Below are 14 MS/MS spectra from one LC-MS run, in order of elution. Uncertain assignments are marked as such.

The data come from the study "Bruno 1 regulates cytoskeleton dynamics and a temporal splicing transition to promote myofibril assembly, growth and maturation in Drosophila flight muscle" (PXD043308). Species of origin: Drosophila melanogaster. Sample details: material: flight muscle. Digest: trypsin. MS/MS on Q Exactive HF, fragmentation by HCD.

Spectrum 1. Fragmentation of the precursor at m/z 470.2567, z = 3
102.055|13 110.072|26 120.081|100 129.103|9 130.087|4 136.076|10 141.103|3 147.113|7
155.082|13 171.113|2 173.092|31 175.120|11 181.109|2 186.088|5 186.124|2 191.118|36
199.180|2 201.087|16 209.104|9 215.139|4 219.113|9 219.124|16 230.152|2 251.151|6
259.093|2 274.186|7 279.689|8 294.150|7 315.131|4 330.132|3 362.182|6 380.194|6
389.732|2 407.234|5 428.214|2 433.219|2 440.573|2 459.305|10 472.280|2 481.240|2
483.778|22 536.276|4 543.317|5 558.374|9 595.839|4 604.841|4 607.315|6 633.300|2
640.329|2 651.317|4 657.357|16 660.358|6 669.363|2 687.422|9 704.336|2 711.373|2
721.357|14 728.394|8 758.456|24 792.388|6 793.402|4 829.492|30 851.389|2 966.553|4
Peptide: AEELHAAEVK(cam)VR (fairly high)
PTMs: carbamidomethylation on K10 | Bond coverage: 11 of 11 | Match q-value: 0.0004 | Residues the ladder does not order: none
Peak assignments: 175.120 = y1; 274.186 = y2; 459.305 = y3; 230.152 = y3(2+); 558.374 = y4; 279.689 = y4(2+); 687.422 = y5; 758.456 = y6; 829.492 = y7; 966.553 = y8; 483.778 = y8(2+); 604.841 = y10(2+); 669.363 = y11(2+); 201.087 = b2; 330.132 = b3; 651.317 = b6; 851.389 = b8; 595.839 = y10-H2O(2+); 660.358 = y11-H2O(2+); 633.300 = b6-H2O; 704.336 = b7-H2O; 173.092 = a2; 362.182 = internal ELH-H2O; 380.194 = internal ELH; 102.055 = imm(E); 110.072 = imm(H)

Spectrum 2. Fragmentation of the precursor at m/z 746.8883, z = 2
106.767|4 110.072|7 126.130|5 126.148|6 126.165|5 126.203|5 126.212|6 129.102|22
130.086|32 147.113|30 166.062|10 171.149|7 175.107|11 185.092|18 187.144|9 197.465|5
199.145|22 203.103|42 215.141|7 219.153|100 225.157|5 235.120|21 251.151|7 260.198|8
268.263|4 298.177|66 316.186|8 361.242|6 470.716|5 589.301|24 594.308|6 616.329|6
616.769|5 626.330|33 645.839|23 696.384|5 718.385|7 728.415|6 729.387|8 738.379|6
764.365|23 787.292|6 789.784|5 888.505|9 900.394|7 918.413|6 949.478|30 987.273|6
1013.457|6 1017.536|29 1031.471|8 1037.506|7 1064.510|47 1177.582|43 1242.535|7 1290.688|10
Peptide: TTILDK(cam)C(cam)NETIK (medium)
Peak assignments: 147.113 = y1; 260.198 = y2; 361.242 = y3; 764.365 = y6; 949.478 = y7; 1064.510 = y8; 1177.582 = y9; 589.301 = y9(2+); 1290.688 = y10; 645.839 = y10(2+); 203.103 = b2; 316.186 = b3; 129.102 = y1-H2O; 130.086 = y1-NH3; 185.092 = b2-H2O; 298.177 = b3-H2O; 175.107 = a2; 738.379 = prec-NH3(2+); 187.144 = internal TI-CO; 215.141 = internal TI

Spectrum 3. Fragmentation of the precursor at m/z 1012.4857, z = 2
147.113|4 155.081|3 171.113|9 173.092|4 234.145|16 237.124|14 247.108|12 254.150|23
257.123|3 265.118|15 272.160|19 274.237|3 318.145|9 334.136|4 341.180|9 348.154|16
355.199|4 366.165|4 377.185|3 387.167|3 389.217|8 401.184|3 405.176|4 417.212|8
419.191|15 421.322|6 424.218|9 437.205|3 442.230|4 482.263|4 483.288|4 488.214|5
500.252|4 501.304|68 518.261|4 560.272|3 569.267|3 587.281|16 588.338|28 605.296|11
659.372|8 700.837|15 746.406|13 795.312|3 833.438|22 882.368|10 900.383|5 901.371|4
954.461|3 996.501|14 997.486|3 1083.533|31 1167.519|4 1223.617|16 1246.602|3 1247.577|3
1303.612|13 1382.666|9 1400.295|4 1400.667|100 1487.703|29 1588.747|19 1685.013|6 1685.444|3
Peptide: VATYTSPGYSYSSASPGISK picked at isotope +1 (high)
PTMs: none | Bond coverage: 16 of 19 | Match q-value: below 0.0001 | Protein: Cuticular protein 76Bd, isoform C (Cpr76Bd, M9PFX4) | Residues: 170-189 | Protein's organism: Drosophila melanogaster | Residues the ladder does not order: V1-A2, P16-I18
Peak assignments: 147.113 = y1; 234.145 = y2; 501.304 = y5; 588.338 = y6; 659.372 = y7; 746.406 = y8; 833.438 = y9; 996.501 = y10; 1083.533 = y11; 1246.602 = y12; 1303.612 = y13; 1400.667 = y14; 700.837 = y14(2+); 1487.703 = y15; 1588.747 = y16; 171.113 = b2; 272.160 = b3; 483.288 = y5-H2O; 1382.666 = y14-H2O; 254.150 = b3-H2O; 417.212 = b4-H2O; 518.261 = b5-H2O; 605.296 = b6-H2O; 155.081 = internal PG; 173.092 = internal AT; 237.124 = internal TY-CO; 247.108 = internal TY-H2O; 265.118 = internal TY; 318.145 = internal PGY; 348.154 = internal TYT-H2O; 355.199 = internal SPGI; 366.165 = internal TYT; 405.176 = internal SPGY; 437.205 = internal ATYT

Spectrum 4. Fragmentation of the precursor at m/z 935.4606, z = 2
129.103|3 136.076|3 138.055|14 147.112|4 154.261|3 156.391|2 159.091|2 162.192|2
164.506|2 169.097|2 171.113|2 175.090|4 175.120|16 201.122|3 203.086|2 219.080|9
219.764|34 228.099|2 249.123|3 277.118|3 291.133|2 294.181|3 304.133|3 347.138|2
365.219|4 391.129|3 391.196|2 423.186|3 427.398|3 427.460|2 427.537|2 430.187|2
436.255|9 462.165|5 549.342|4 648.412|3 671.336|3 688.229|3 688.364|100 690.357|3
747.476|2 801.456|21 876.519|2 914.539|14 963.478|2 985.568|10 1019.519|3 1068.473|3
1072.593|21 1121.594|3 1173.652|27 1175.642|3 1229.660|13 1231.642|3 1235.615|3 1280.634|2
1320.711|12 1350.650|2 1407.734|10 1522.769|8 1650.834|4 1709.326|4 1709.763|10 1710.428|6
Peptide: AM(ox)QDSFTSAIIPLSTDR picked at isotope +1 (high)
PTMs: oxidation on M2 | Bond coverage: 12 of 16 | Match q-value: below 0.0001 | Protein: LD44914p (Dmel\CG1635, Q95TK5) | Residues: 98-114 | Protein's organism: Drosophila melanogaster | Residues the ladder does not order: A1-M2, P12-S14, T15-D16
Peak assignments: 175.120 = y1; 391.196 = y3; 688.364 = y6; 801.456 = y7; 914.539 = y8; 985.568 = y9; 1072.593 = y10; 1173.652 = y11; 1320.711 = y12; 1407.734 = y13; 1522.769 = y14; 1650.834 = y15; 219.080 = b2; 347.138 = b3; 462.165 = b4; 1068.473 = b10; 671.336 = y6-NH3; 201.122 = internal LS; 249.123 = internal FT; 391.129 = internal M(ox)QD; 423.186 = internal SFTS

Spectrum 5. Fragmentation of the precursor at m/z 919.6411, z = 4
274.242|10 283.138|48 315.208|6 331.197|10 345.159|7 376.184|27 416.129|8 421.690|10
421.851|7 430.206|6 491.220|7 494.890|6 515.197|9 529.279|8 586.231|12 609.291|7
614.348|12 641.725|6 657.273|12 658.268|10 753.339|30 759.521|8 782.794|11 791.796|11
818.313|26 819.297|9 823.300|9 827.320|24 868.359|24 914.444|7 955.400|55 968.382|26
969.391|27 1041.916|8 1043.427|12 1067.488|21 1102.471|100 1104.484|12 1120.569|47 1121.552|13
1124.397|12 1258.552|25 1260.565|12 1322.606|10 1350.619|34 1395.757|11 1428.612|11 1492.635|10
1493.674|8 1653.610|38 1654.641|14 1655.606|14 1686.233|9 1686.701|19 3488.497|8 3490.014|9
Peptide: AAC(cam)DHMHDWWNGTAPGQFVSM(ox)GVFSDGSYDSPK picked at isotope +2 (fairly high)
PTMs: carbamidomethylation on C3 and oxidation on M21 | Bond coverage: 15 of 32 | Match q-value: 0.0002 | Protein: Malate dehydrogenase (Mdh1, Q9VKX2) | Residues: 249-281 | Protein's organism: Drosophila melanogaster | Residues the ladder does not order: A1-C3, D4-H7, D8-W9, W10-T13, P15-Q17, S20-M21, G22-V23, G27-S28, Y29-D30, S31-K33
Peak assignments: 331.197 = y3; 609.291 = y5; 753.339 = y7; 868.359 = y8; 955.400 = y9; 1102.471 = y10; 1258.552 = y12; 1492.635 = y14; 1686.233 = y30(2+); 823.300 = b7; 1124.397 = b9; 791.796 = b13(2+); 1653.610 = b14; 827.320 = b14(2+); 968.382 = b17(2+); 1041.916 = b18(2+); 782.794 = b13-H2O(2+); 818.313 = b14-H2O(2+); 283.138 = internal PGQ; 430.206 = internal PGQF; 529.279 = internal PGQFV

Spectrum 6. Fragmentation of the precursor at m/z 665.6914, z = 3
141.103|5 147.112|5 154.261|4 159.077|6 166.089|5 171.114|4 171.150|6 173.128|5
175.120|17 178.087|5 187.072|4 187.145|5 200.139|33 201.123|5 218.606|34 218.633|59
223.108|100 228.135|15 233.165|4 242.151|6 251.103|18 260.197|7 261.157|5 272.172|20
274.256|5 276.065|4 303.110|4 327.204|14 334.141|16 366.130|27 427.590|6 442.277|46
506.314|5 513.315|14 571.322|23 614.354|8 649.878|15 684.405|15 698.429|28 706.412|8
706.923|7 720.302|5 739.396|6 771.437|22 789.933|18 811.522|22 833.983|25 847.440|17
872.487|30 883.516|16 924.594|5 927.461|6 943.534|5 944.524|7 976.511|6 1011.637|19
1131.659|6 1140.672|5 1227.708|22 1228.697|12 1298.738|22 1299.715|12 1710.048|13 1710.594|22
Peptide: SYDAFLASESLIK(cam)QIPR (medium)
Peak assignments: 175.120 = y1; 272.172 = y2; 513.315 = y4; 698.429 = y5; 811.522 = y6; 924.594 = y7; 1011.637 = y8; 506.314 = y8(2+); 1140.672 = y9; 1227.708 = y10; 614.354 = y10(2+); 1298.738 = y11; 649.878 = y11(2+); 706.412 = y12(2+); 251.103 = b2; 366.130 = b3; 771.437 = y13-NH3(2+); 223.108 = a2; 334.141 = internal DAF

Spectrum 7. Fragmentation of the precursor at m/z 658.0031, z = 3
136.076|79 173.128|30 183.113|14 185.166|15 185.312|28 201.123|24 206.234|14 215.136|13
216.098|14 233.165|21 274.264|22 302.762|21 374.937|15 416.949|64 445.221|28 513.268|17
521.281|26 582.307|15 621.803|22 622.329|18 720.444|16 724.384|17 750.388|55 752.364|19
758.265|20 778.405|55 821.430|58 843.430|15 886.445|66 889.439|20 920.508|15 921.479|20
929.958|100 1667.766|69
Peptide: no reliable match

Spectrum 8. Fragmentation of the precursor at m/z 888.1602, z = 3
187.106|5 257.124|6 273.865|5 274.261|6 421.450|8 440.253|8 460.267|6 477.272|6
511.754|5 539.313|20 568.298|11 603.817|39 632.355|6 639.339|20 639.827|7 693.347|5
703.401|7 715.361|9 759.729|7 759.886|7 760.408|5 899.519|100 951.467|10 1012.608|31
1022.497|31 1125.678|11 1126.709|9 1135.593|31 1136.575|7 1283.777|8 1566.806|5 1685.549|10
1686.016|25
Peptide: ANAAATATHAAALAATSALLPVATAVVDK picked at isotope +1 (fairly high)
PTMs: none | Bond coverage: 12 of 28 | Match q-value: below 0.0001 | Protein: Muscle-specific protein 300 kDa, isoform G (Msp300, M9MRJ4) | Residues: 9394-9422 | Protein's organism: Drosophila melanogaster | Residues the ladder does not order: A1-A3, A4-A11, S17-A18, P21-V22, T24-K29
Peak assignments: 632.355 = y6; 703.401 = y7; 899.519 = y9; 1012.608 = y10; 1125.678 = y11; 1283.777 = y13; 257.124 = b3; 951.467 = b11; 1022.497 = b12; 511.754 = b12(2+); 1135.593 = b13; 568.298 = b13(2+); 603.817 = b14(2+); 639.339 = b15(2+); 759.886 = b18-H2O(2+); 440.253 = internal PVATA

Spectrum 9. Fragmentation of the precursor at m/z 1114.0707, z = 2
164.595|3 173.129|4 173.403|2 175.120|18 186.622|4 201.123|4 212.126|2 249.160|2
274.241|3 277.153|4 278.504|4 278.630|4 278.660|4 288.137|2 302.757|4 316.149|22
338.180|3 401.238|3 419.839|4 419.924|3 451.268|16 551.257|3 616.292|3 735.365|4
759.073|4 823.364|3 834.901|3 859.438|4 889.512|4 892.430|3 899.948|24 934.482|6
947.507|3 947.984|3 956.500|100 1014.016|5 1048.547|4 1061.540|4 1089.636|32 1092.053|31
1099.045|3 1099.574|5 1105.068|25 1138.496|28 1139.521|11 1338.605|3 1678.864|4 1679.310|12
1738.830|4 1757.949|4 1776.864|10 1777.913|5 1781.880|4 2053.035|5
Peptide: SIDIPWTTSDVTPLVEIYR plus a sodium ion in place of a proton (+21.982 Da), site not determined (low)
Peak assignments: 175.120 = y1; 338.180 = y2; 451.268 = y3; 889.512 = y7; 1089.636 = y9; 899.948 = y15(2+); 956.500 = y16(2+); 1014.016 = y17(2+); 201.123 = b2; 316.149 = b3; 1138.496 = b10; 1338.605 = b12; 1776.864 = b16; 2053.035 = b18; 1781.880 = y15-NH3; 947.507 = y16-H2O(2+); 947.984 = y16-NH3(2+); 1061.540 = y18-H2O(2+); 173.129 = a2; 1105.068 = prec-H2O(2+); 249.160 = internal IY-CO; 277.153 = internal IY

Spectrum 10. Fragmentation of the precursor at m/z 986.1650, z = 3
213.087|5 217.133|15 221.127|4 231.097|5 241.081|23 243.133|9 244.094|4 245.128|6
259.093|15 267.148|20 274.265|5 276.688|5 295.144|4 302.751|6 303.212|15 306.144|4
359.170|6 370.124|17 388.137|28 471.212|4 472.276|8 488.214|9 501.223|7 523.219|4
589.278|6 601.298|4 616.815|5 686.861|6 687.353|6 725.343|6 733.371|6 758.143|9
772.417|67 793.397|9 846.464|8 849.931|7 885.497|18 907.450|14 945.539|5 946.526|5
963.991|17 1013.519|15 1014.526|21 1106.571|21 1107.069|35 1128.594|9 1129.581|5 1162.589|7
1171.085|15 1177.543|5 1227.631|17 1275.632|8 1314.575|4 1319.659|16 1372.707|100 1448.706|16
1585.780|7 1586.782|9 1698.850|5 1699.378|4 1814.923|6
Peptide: EEEILEWVIDLHESTADVIESVDRK picked at isotope +2 (high)
PTMs: none | Bond coverage: 16 of 24 | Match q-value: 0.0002 | Protein: Hulk, isoform F (hlk, E1JGY6) | Residues: 897-921 | Protein's organism: Drosophila melanogaster | Residues the ladder does not order: S14-D17, E20-D23, R24-K25
Peak assignments: 303.212 = y2; 733.371 = y6; 846.464 = y7; 945.539 = y8; 1319.659 = y12; 1448.706 = y13; 1585.780 = y14; 793.397 = y14(2+); 1698.850 = y15; 849.931 = y15(2+); 907.450 = y16(2+); 963.991 = y17(2+); 1013.519 = y18(2+); 1106.571 = y19(2+); 1171.085 = y20(2+); 1227.631 = y21(2+); 259.093 = b2; 388.137 = b3; 501.223 = b4; 1162.589 = y20-NH3(2+); 241.081 = b2-H2O; 370.124 = b3-H2O; 725.343 = b6-H2O; 231.097 = a2; 243.133 = internal EI; 1107.069 = y19(2+) 13C; 1586.782 = y14 13C

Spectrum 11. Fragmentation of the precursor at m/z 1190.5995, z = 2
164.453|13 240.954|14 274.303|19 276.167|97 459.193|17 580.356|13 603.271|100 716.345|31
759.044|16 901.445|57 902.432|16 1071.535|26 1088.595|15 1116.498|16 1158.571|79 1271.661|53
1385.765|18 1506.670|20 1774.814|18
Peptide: LFETDIM(ox)ELLSGLGQLPDDTR picked at isotope +1 (fairly high)
PTMs: oxidation on M7 | Bond coverage: 7 of 20 | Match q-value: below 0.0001 | Protein: SD10334p (unc-45, Q960B1) | Residues: 883-903 | Protein's organism: Drosophila melanogaster | Residues the ladder does not order: L1-L9, G12-L13, G14-Q15, P17-D19, T20-R21
Peak assignments: 276.167 = y2; 603.271 = y5; 716.345 = y6; 901.445 = y8; 1071.535 = y10; 1158.571 = y11; 1271.661 = y12

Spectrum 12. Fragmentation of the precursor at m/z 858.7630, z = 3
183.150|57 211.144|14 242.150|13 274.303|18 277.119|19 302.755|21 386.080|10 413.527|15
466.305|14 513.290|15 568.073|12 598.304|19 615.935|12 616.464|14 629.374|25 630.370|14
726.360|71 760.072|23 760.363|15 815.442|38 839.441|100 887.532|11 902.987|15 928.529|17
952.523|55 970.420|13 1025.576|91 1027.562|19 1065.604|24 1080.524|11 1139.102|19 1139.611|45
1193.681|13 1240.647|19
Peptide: FELQNQNVDEYGALLLQEFFR picked at isotope +1 (fairly high)
PTMs: none | Bond coverage: 8 of 20 | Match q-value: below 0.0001 | Residues the ladder does not order: F1-E2, L3-Q6, N7-Y11, G12-A13, E18-R21
Peak assignments: 598.304 = y4; 726.360 = y5; 839.441 = y6; 952.523 = y7; 1065.604 = y8; 1193.681 = y10; 277.119 = b2; 760.363 = b6; 242.150 = internal GAL

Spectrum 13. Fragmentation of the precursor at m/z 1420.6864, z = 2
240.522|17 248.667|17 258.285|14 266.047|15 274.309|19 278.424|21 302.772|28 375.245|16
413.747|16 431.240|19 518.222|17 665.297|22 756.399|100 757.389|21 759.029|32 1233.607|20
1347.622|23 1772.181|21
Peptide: SYDGLFYFLSSIVNFSQDPEVHFK picked at isotope +1 (low)
Peak assignments: 431.240 = y3; 756.399 = y6; 1233.607 = y10; 1347.622 = y11; 518.222 = b5-H2O; 665.297 = b6-H2O

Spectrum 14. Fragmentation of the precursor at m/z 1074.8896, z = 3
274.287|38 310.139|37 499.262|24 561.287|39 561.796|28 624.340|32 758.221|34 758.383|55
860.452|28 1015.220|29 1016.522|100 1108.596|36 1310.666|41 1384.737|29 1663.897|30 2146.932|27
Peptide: APENVILIEEMAPETVIENIVNEIGEEVK picked at isotope +1 (low)
Peak assignments: 561.287 = y5; 1016.522 = y9; 624.340 = b6; 1108.596 = b10; 1310.666 = b12